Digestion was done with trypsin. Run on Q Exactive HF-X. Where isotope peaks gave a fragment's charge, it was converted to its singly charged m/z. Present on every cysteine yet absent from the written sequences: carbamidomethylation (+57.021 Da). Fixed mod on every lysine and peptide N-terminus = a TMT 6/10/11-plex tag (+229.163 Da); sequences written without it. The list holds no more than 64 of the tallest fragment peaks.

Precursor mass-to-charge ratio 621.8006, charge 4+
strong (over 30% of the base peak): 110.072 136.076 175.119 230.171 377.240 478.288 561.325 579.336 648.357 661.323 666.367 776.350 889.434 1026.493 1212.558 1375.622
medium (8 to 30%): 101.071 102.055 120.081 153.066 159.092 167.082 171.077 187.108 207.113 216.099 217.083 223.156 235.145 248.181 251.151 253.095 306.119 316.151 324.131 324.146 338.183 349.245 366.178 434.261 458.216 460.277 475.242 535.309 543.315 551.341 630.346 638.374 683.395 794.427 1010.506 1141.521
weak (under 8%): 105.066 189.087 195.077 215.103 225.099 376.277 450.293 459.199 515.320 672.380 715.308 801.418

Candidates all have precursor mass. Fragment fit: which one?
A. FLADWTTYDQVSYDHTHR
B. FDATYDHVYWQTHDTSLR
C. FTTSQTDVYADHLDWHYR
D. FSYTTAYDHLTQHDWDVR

It's C: FTTSQTDVYADHLDWHYR. b and y ions matched: 4 for A, 2 for B, 16 for C and 2 for D.

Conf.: 99%
Marked peaks: 101.071 imm. Q; 110.072 imm. H; 120.081 imm. F; 136.076 imm. Y; 159.092 imm. W; 171.077 internal-TS-H2O; 175.119 y1; 187.108 internal-DV-CO; 189.087 internal-TS; 215.103 internal-DV; 216.099 internal-SQ; 217.083 internal-TD; 223.156 internal-HL-CO; 225.099 internal-DH-CO; 230.171 tag ion; 251.151 internal-HL; 253.095 internal-DH; 316.151 internal-TDV; 324.131 internal-ADH; 324.146 internal-WH; 338.183 y2; 349.245 a1; 366.178 internal-DHL; 377.240 b1; 450.293 a2; 458.216 y3-NH3; 460.277 b2-H2O; 475.242 y3; 478.288 b2; 551.341 a3; 561.325 b3-H2O; 579.336 b3; 638.374 a4; 648.357 b4-H2O; 661.323 y4; 666.367 b4; 776.350 y5; 794.427 b5; 889.434 y6; 1010.506 b7; 1026.493 y7; 1141.521 y8; 1212.558 y9; 1375.622 y10